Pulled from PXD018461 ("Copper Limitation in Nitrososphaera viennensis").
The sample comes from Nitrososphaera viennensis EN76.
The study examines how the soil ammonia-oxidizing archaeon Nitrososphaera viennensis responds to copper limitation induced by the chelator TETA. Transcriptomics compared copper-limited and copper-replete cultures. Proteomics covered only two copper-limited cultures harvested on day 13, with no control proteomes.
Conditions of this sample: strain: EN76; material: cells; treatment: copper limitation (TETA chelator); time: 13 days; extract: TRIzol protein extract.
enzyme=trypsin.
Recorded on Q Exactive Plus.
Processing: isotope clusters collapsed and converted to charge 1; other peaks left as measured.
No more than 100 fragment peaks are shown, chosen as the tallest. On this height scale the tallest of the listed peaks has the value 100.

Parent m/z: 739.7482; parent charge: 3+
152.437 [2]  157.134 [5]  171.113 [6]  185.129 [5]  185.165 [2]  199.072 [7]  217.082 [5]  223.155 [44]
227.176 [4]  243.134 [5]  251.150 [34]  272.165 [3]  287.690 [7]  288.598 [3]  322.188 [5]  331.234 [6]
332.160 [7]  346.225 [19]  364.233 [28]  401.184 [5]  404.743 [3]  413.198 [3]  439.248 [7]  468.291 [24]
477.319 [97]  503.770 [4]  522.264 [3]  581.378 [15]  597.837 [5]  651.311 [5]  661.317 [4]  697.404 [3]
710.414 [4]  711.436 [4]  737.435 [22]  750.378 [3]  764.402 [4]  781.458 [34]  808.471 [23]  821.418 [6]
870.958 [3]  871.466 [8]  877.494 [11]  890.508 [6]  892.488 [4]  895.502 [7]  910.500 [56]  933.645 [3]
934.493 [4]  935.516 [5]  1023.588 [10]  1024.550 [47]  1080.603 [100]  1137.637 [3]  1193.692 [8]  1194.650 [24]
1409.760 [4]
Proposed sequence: HILIPYASELGIEAELHAIK
Assignment confidence: 99%
Chemical formula: C103H165N25O29
Calculated mass: 2216.2205 Da
Precursor mass error: +1.0 ppm
Bond coverage: 16 of 19
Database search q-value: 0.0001
Protein: Ribulose-phosphate 3-epimerase protein with N-terminal transketolase domain (tktA, A0A060HR90)
Location: 551-570
Residues the ladder does not order: H1-I2, A18-K20
Fragment matches: y3 at 331.234, y4 at 468.291, y5 at 581.378, y6 at 710.414, y7 at 781.458, y8 at 910.500, y9 at 1023.588, y10 at 1080.603, y11 at 1193.692, y13 at 1409.760, y16++ at 870.958, b2 at 251.150, b3 at 364.233, b4 at 477.319, b5++ at 287.690, b6 at 737.435, b7 at 808.471, b7++ at 404.743, b8 at 895.502, b9 at 1024.550, b10 at 1137.637, b11 at 1194.650, b11++ at 597.837, y8-H2O at 892.488, b3-H2O at 346.225, b8-H2O at 877.494, b8-H2O++ at 439.248, b9-H2O++ at 503.770, a2 at 223.155, internal AI-CO at 157.134, internal LG at 171.113, internal AI at 185.129, internal SE-H2O at 199.072, internal SE at 217.082, internal IL at 227.176, internal EL at 243.134, internal LHA at 322.188, internal PYA at 332.160, internal PYASEL at 661.317